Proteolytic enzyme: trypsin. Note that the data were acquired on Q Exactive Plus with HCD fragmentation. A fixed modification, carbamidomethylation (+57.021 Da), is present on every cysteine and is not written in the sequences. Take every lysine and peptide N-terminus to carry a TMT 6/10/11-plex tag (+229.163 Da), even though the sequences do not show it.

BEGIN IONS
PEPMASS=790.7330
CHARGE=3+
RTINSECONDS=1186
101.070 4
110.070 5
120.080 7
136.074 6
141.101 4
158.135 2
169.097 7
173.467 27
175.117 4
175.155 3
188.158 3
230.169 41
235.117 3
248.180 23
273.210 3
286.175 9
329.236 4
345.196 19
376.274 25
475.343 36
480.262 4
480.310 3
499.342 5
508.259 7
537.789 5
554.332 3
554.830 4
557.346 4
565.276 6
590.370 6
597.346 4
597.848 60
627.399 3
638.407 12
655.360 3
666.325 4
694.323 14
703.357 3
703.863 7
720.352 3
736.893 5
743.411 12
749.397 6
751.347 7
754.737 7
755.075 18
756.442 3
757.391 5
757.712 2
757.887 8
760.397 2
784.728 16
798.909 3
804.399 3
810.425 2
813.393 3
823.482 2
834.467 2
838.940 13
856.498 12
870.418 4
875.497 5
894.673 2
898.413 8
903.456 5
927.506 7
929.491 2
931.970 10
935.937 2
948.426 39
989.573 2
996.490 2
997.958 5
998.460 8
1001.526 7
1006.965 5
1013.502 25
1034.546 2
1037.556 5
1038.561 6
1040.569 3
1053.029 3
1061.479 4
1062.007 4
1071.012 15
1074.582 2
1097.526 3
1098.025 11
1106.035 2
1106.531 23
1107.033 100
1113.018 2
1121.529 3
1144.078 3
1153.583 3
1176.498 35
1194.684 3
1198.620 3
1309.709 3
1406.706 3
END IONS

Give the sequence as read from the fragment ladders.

For precursor m/z 790.7330 and charge 3+: neutral mass 2369.177 Da.

Series: y; read from: C-terminus; start: water plus a proton (19.018):
y1 376.274: +357.256 = K(+229.16)
y2 475.343: +99.069 = V
y3 590.370: +115.027 = D
y(n) 1194.684: +604.314 = residues left unassigned
y(n) 1309.709: +115.025 = D
Difference between MH+ and the last y ion: 1060.48 = residues left unassigned

In the b series, reading runs from the N-terminus and begins at a proton (1.007):
b1 345.196: +344.189 = D with the terminal +229.16
b2 508.259: +163.063 = Y
b3 565.276: +57.017 = G
b4 694.323: +129.047 = E
b5 751.347: +57.024 = G
b6 898.413: +147.066 = F
b7 1061.479: +163.066 = Y
b8 1176.498: +115.019 = D

That gives DYGEGFYD<604.314>DVK; these steps do not settle the rest.

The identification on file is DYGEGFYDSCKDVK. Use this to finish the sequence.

604.314 Da is SC(cam)K(tmt), whose residues add up to 604.321.
Peptide mass: 2369.182 Da (calculated).

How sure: very high
Peak labels:
ion	m/z
y1	376.274
y2	475.343
y3	590.370
y5++	554.332
y6	1194.684
y6++	597.848
y7	1309.709
y7++	655.360
y8++	736.893
y9++	810.425
y10++	838.940
y11++	903.456
y12++	931.970
y13++	1013.502
b1	345.196
b2	508.259
b3	565.276
b4	694.323
b5	751.347
b6	898.413
b7	1061.479
b8	1176.498
b12++	948.426
b13++	997.958
a2	480.262
a4	666.325
a6	870.418
precursor-H2O+++	784.728
int DSCK	720.352
immonium F	120.080
immonium Y	136.074
whole tag	230.169
y5++ 13C	554.830
b13++ 13C	998.460